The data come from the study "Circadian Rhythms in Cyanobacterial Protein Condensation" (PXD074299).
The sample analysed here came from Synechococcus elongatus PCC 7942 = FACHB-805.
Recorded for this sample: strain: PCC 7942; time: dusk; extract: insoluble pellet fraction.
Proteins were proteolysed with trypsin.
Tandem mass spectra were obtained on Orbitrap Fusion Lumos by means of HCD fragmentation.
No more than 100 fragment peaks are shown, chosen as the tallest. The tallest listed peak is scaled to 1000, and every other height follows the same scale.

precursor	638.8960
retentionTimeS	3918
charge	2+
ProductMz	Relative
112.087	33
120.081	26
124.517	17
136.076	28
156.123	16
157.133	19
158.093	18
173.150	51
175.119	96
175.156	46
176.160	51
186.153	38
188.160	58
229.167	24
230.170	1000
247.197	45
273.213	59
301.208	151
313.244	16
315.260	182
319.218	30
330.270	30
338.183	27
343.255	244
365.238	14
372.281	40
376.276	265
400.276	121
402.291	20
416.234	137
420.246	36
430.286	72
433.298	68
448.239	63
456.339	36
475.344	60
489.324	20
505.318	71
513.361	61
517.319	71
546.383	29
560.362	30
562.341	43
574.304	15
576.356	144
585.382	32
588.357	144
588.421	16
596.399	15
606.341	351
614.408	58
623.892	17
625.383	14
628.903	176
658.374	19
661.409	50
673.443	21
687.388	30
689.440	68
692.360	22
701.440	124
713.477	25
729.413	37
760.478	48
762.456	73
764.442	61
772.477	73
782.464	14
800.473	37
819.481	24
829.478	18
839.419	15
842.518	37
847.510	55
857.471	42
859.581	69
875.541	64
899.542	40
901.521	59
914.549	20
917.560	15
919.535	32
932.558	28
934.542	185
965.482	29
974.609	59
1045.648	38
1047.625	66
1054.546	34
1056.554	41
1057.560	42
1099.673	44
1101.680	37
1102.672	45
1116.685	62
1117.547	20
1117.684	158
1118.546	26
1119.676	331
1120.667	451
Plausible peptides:
  [+229.1629]-LSSAIAEK[+229.1629] | 0.99
Modifications: a TMT 6/10/11-plex tag on the N-terminus and a TMT 6/10/11-plex tag on K8 | Molecular formula: C51[13C]8H103N11[15N]2O17 | Explained intensity: 39% | Bonds covered: 7 of 7 | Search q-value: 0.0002
Fragment annotation: {"230.170": "whole tag", "315.260": "a1", "343.255": "b1", "376.276": "y1", "402.291": "a2", "430.286": "b2", "489.324": "a3", "505.318": "y2", "517.319": "b3", "560.362": "a4", "576.356": "y3", "588.357": "b4", "673.443": "a5", "689.440": "y4", "701.440": "b5", "760.478": "y5", "772.477": "b6", "847.510": "y6", "901.521": "b7", "934.542": "y7"}